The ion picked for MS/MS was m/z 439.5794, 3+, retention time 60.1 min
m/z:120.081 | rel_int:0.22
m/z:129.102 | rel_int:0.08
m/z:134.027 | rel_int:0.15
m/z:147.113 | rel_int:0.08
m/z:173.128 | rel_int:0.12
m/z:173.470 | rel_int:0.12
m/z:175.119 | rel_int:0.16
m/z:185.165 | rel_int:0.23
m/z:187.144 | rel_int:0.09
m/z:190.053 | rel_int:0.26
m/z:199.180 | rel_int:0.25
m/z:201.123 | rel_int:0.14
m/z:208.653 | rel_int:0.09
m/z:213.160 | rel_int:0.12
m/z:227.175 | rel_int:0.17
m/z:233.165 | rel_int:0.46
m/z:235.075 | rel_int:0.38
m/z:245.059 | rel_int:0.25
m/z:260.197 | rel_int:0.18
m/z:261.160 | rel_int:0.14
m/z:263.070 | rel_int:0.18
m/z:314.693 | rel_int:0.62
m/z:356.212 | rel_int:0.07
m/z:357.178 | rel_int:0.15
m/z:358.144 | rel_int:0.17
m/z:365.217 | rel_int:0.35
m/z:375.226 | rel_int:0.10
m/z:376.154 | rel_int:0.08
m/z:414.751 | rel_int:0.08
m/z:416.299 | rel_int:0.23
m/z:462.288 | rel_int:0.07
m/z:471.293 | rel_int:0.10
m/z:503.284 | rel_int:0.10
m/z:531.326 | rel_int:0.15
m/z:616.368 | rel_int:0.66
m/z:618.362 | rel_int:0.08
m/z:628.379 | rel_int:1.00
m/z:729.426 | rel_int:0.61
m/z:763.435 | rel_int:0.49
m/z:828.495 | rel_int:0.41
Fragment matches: y1 (175.119), y3 (416.299), y3++ (208.653), y4 (531.326), y5 (628.379), y5++ (314.693), y6 (729.426), y6++ (365.217), y7 (828.495), y7++ (414.751), y8++ (471.293), b2 (263.070), b3 (376.154), y6-H2O++ (356.212), y8-H2O++ (462.288), b2-H2O (245.059), b3-H2O (358.144), a1 (134.027), a2 (235.075), int VT-CO (173.128), int LV-CO (185.165), int LL-CO (199.180), int VT (201.123), int LV (213.160), int LL (227.175)
Proposed peptide: C(cm)TLLVTPDLKR 99%
Calculated mass: 1315.7170 Da; Mass error: -0.5 ppm; Share of listed intensity explained: 66%; Bond coverage: 8 of 10; Measured neutral mass: 1315.716 Da; Stretches of unproven order: C1-T2, L9-K10

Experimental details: The sample under study is from Sus scrofa. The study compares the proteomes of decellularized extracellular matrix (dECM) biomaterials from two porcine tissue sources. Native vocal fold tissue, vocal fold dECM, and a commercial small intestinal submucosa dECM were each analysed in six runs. Recorded for this sample: material: vocal fold; treatment: native (not decellularized). The sample was digested using trypsin. Tandem mass spectra were obtained on Orbitrap Fusion.